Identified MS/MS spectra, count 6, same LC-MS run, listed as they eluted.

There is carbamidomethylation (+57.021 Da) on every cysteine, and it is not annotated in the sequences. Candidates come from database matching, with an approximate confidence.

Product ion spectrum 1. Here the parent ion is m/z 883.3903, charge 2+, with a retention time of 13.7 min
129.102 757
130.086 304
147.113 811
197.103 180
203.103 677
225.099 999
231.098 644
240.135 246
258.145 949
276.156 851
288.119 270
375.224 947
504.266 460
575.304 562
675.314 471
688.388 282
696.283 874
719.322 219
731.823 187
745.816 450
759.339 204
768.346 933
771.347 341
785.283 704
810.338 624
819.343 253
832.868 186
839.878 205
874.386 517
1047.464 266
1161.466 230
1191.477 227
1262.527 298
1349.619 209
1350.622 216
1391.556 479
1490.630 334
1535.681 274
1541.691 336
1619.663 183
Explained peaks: {"258.145": "y2-18", "375.224": "y3", "696.283": "b12^2", "276.156": "y2", "147.113": "y1", "129.102": "y1-18", "810.338": "b14^2", "874.386": "precursor-18^2", "1391.556": "b12", "504.266": "y4", "745.816": "b13^2", "1490.630": "b13", "130.086": "y1-17", "819.343": "y14^2", "1619.663": "b14"}
Top candidate: KRSEDESDAEDEVEK 90%
Bonds covered: 5 of 14
Neutral mass: 1764.766 Da

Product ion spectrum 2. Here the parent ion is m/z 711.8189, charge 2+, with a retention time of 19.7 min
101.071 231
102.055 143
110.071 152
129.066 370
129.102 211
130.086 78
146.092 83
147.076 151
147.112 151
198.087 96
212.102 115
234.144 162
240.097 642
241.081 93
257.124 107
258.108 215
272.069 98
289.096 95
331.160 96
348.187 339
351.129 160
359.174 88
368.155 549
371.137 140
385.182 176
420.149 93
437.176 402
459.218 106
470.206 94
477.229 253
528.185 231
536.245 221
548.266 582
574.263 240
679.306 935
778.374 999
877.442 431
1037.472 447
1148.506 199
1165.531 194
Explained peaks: {"778.374": "y7", "679.306": "y6", "240.097": "b2-18", "548.266": "y5", "368.155": "b3-18", "1037.472": "y9", "877.442": "y8", "348.187": "y3", "477.229": "y4", "574.263": "y10-18^2", "101.071": "immonium Q", "528.185": "b4-18", "258.108": "b2", "129.102": "y1-18", "1148.506": "y10-17", "1165.531": "y10", "234.144": "y2", "147.112": "y1", "102.055": "a1", "257.124": "int. QQ", "459.218": "y4-18", "331.160": "y3-17", "289.096": "int. QC", "241.081": "b2-17", "359.174": "int. CVV", "130.086": "y1-17"}
Top candidate: EQQCVVMAENSK 99%
Bonds covered: 10 of 11
Neutral mass: 1421.623 Da

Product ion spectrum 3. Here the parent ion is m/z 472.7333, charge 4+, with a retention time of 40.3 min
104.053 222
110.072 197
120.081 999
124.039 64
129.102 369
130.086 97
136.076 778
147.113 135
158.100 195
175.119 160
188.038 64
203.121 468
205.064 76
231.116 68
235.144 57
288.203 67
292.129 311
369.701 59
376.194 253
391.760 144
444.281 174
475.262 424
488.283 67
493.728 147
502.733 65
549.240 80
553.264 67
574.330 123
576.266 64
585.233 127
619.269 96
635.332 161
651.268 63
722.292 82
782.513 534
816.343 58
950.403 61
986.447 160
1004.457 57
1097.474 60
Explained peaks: {"120.081": "immonium F", "136.076": "immonium Y", "475.262": "y4", "376.194": "y3", "110.072": "immonium H", "986.447": "b9-18", "175.119": "y1", "493.728": "b9-18^2", "574.330": "y5", "502.733": "b9^2", "576.266": "b10^2", "816.343": "b7-18", "1004.457": "b9"}
Top candidate: EPAHHDFLGFYVVNSR 90%
Bonds covered: 6 of 15
Neutral mass: 1886.904 Da
Another precursor seems to contribute: LGM(ox)FDLHYCDK (3+), giving y1 147.113, y4 585.233, y5 722.292, y7 950.403, y8 1097.474

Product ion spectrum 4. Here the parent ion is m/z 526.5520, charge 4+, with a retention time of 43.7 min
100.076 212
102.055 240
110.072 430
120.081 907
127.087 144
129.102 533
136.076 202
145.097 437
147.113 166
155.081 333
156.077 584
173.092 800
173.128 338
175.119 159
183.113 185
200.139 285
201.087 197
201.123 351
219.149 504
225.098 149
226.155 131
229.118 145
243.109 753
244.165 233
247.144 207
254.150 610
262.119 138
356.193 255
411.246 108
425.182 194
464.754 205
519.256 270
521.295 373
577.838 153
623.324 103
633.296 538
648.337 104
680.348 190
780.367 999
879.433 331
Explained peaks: {"110.072": "immonium H", "521.295": "b10^2", "102.055": "immonium E", "464.754": "b9^2", "680.348": "y6", "175.119": "y1", "577.838": "b11^2", "411.246": "y3", "623.324": "y5"}
Top candidate: AAGHVLHLELLVAVGPDVHR 90%
Bonds covered: 7 of 19
Neutral mass: 2102.179 Da

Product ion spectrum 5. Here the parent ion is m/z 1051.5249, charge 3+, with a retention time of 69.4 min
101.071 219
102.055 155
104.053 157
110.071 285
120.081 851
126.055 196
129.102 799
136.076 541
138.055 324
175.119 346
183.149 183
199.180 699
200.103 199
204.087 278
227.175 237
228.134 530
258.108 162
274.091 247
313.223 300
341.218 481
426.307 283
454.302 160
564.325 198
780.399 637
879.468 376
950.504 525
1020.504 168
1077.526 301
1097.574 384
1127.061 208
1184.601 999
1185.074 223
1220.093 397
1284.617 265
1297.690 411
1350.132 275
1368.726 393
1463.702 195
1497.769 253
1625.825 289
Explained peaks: {"1184.601": "y10", "120.081": "immonium F", "199.180": "a2", "780.399": "y6", "228.134": "int. VQ", "950.504": "y8", "341.218": "b4", "1297.690": "y11", "1220.093": "y22^2", "1368.726": "y12", "1097.574": "y9", "879.468": "y7", "175.119": "y1", "1077.526": "y19^2", "313.223": "a4", "1625.825": "y14", "426.307": "a5", "1350.132": "y24^2", "1284.617": "y23^2", "1497.769": "y13", "227.175": "b2", "101.071": "immonium Q", "1127.061": "y20^2", "564.325": "y4", "1463.702": "y27^2", "1020.504": "y18^2", "258.108": "int. QE", "454.302": "b5", "104.053": "immonium M", "102.055": "immonium E"}
Top candidate: LLGGLMEADVNEEGVQEALSFAVSEFNKR 99%
Bonds covered: 19 of 28
Neutral mass: 3151.553 Da

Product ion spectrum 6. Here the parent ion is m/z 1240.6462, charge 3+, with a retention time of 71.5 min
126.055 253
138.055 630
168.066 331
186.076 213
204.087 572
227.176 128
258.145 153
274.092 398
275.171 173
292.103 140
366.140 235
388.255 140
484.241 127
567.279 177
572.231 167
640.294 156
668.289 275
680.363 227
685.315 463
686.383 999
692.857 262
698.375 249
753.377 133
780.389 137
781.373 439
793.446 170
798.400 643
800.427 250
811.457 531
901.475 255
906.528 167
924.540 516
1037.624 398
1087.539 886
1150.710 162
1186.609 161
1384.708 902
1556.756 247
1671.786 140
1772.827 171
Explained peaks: {"686.383": "y6", "1384.708": "y13", "1087.539": "y10", "798.400": "b7", "685.315": "b6", "781.373": "b7-17", "668.289": "b6-17", "692.857": "y13^2", "901.475": "y8", "800.427": "y7", "1556.756": "y15", "275.171": "y2", "1772.827": "y17", "572.231": "b5", "1186.609": "y11", "258.145": "y2-17", "388.255": "y3", "1671.786": "y16", "780.389": "b7-18", "227.176": "int. LL", "484.241": "int. PEGSI"}
Top candidate: ANQEELLPEGSITLIILLTDGDPTVGETNPSNIQK 90%
Bonds covered: 14 of 34
Neutral mass: 3718.917 Da

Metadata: The protease here was trypsin. Spectrometer: Q Exactive HF-X.